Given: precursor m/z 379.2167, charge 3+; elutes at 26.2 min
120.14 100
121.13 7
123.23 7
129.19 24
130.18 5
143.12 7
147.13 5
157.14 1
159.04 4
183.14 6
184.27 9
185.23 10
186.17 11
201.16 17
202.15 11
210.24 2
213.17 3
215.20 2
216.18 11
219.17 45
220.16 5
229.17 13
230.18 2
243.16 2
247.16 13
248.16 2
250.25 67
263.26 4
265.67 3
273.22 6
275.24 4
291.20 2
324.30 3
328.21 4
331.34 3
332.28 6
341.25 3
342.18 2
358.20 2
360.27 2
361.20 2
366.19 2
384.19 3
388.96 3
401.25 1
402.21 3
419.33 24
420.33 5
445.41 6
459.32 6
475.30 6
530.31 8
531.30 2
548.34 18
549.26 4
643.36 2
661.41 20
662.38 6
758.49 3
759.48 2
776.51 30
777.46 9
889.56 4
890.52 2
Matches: {"FVLDIESGKK": "99%"}
Modifications: none | Calculated monoisotopic mass: 1134.6285 Da | Precursor mass error: -0.2 ppm | Share of listed intensity explained: 60% | Bond coverage: 7 of 9 | Source protein: Plasmid maintenance system antidote protein, XRE family (Ccel_1150, B8I007) | Location: 32-41 | Observed mass: 1134.628 Da | Residues the ladder does not order: F1-V2, S7-G8
Fragment annotation: [(120.14, "imm F"), (129.19, "y1-H2O or y2-H2O²⁺"), (147.13, "y1"), (210.24, "y4²⁺"), (219.17, "a2"), (229.17, "b2-H2O"), (247.16, "b2"), (275.24, "y2"), (331.34, "y6²⁺"), (360.27, "b3"), (388.96, "y7²⁺"), (419.33, "y4"), (420.33, "y4 iso1"), (445.41, "y8²⁺"), (475.30, "b4"), (530.31, "y5-H2O"), (531.30, "y5-H2O iso1"), (548.34, "y5"), (549.26, "y5 iso1"), (661.41, "y6"), (662.38, "y6 iso1"), (758.49, "y7-H2O"), (759.48, "y7-H2O iso1"), (776.51, "y7"), (777.46, "y7 iso1"), (889.56, "y8"), (890.52, "y8 iso1")]

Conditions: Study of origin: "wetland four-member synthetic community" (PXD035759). The sample: organism: Ruminiclostridium cellulolyticum + Desulfovibrio vulgaris + Methanospirillum hungatei + Methanosaeta concilii; strain: H10 + Hildenborough + JF-1 + GP6; material: cells (quad-culture cell pellet); medium: modified VM medium with 10 g/L cellulose. Enzyme used for proteolysis: trypsin. How were the spectra acquired? On LTQ Orbitrap Elite, using HCD. MS2 resolution: low (0.5 m/z tolerance).